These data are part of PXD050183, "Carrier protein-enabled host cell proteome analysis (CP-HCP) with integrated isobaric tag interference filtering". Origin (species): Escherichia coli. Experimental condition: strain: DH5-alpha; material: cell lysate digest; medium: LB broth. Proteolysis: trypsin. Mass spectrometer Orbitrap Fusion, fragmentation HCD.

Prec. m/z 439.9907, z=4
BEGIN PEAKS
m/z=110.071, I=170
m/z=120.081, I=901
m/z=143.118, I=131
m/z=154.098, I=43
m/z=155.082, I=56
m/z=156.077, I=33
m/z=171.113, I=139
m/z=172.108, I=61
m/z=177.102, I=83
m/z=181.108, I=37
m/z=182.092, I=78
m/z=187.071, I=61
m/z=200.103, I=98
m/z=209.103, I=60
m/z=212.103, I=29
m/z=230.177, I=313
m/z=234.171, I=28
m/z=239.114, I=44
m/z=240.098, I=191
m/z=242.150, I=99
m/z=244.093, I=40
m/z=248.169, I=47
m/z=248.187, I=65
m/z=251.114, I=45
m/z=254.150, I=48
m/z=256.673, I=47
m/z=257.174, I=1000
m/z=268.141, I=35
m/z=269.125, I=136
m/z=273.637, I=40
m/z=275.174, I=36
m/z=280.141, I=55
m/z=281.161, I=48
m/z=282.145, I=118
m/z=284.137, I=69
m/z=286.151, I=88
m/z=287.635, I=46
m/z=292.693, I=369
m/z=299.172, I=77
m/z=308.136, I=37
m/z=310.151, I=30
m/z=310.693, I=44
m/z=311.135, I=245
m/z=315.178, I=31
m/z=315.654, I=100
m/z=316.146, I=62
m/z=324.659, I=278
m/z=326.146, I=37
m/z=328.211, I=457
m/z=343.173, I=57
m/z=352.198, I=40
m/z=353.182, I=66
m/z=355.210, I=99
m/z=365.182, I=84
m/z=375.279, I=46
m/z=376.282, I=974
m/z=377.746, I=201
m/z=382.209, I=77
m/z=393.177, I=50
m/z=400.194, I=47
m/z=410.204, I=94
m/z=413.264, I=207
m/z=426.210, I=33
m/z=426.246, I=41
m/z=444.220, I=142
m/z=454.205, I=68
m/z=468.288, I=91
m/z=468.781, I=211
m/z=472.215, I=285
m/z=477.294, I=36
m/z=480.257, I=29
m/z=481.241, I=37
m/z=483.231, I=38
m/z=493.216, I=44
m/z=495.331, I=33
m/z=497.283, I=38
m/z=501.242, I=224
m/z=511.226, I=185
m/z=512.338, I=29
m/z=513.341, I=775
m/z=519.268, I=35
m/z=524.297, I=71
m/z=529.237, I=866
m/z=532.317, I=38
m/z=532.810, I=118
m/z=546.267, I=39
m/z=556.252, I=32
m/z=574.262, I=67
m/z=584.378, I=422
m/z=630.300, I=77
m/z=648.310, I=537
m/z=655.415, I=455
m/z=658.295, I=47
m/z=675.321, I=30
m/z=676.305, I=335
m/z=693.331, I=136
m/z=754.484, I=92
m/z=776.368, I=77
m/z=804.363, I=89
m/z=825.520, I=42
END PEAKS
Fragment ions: y1 +K[+229.1629] (376.282), y2 +H (513.341), y2^2+ (257.174), y3 +A (584.378), y3^2+ (292.693), y4 +A (655.415), y4^2+ (328.211), y5 +V (754.484), y5^2+ (377.746), y6 +A (825.520), y6^2+ (413.264), y7^2+ +Q (477.294), b2 +ER (286.151), b3 +G (343.173), b4 +E (472.215), b5 +G (529.237), b6 +F (676.305), b7 +Q (804.363), y2-H2O (495.331), y7-NH3^2+ (468.781), y8-NH3^2+ (532.810), b2-H2O (268.141), b2-NH3 (269.125), b3-NH3 (326.146), b4-H2O (454.205), b5-H2O (511.226), b6-H2O (658.295), a3 (315.178), a4 (444.220), a5 (501.242), AV-CO internal (143.118), AV internal (171.113), QA-CO internal (172.108), AH-CO internal (181.108), GE internal (187.071), QA internal (200.103), AH internal (209.103), AVA internal (242.150), GEG internal (244.093), AAH internal (280.141), QAV internal (299.172), RGEG internal (400.194), immonium H (110.071), immonium F (120.081)
Rank 1: ERGEGFQQAVAAHK[+229.1629]
Match probability: 99%
Intensity explained: 70%; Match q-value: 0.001; From protein: Ribose import binding protein RbsB (rbsB, P02925); Protein's organism: Escherichia coli; Precursor neutral mass: 1755.934 Da; Order not shown by the fragments: E1-R2